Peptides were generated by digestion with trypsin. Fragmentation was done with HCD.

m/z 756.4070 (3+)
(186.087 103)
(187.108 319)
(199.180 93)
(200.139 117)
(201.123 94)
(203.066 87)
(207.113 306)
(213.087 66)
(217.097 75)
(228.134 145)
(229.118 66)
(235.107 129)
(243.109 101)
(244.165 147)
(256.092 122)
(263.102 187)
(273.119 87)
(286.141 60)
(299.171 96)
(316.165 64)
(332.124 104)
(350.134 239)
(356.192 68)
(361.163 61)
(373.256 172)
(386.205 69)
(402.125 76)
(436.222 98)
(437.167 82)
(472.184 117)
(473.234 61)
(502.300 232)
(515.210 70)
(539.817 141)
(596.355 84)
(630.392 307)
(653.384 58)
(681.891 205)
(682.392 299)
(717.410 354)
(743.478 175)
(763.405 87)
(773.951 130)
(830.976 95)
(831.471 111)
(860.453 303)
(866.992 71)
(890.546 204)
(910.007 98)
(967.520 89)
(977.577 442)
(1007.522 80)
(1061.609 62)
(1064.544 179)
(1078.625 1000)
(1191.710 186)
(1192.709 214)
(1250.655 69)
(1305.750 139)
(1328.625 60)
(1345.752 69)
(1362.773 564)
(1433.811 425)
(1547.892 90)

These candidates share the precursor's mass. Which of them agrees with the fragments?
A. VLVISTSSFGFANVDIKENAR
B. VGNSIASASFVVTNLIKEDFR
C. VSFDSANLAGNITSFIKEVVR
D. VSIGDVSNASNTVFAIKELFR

C = VSFDSANLAGNITSFIKEVVR. Counting the matched b and y ions gives 0 for A, 0 for B, 21 for C and 1 for D.

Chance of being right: 99%
Ion assignments: 1078.625 is y9; 1362.773 is y12; 977.577 is y8; 1433.811 is y13; 717.410 is y13^2+; 187.108 is b2; 630.392 is y5; 207.113 is internal-SF-CO; 682.392 is y12^2+ isotope; 350.134 is internal-SFD; 502.300 is y4; 1192.709 is y10 isotope; 681.891 is y12^2+; 890.546 is y7; 263.102 is internal-FD; 1191.710 is y10; 743.478 is y6; 373.256 is y3; 228.134 is internal-NL; 539.817 is y9^2+; 1305.750 is y11; 773.951 is y14^2+; 235.107 is internal-SF; 200.139 is internal-NL-CO; 831.471 is y15^2+ isotope; 332.124 is internal-SFD-H2O; 186.087 is internal-AN; 243.109 is internal-AGN; 910.007 is y17^2+; 299.171 is internal-ANL; 830.976 is y15^2+; 201.123 is internal-EV-CO; 967.520 is y18^2+; 273.119 is internal-SAN; 203.066 is internal-DS; 596.355 is y10^2+; 437.167 is internal-SFDS; 217.097 is internal-SF-H2O; 1345.752 is y12-NH3; 386.205 is internal-SANL; 356.192 is internal-NLAG; 229.118 is internal-EV; 316.165 is b3-H2O; 1061.609 is y9-NH3; 653.384 is y11^2+